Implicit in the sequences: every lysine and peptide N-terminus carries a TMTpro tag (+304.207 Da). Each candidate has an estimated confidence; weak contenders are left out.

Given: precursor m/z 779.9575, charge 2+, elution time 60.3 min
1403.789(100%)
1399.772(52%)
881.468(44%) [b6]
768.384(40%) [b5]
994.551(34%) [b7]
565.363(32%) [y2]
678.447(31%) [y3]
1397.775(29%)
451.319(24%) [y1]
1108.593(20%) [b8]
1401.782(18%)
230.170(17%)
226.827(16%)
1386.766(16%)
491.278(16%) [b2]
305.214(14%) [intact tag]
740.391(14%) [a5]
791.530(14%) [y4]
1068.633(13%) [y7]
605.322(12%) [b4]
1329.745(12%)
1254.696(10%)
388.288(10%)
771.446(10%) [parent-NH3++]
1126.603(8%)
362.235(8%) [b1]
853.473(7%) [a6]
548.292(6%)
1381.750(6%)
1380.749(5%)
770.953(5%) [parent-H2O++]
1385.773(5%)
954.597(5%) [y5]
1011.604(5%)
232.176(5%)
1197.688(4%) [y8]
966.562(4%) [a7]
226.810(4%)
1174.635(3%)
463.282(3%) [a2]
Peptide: GEGGYLLNK, 99%
PTMs: only the fixed ones
Precursor mass error: -0.5 ppm
Measured neutral mass: 1557.900 Da

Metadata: enzyme=trypsin. Acquisition was done on Orbitrap Fusion Lumos.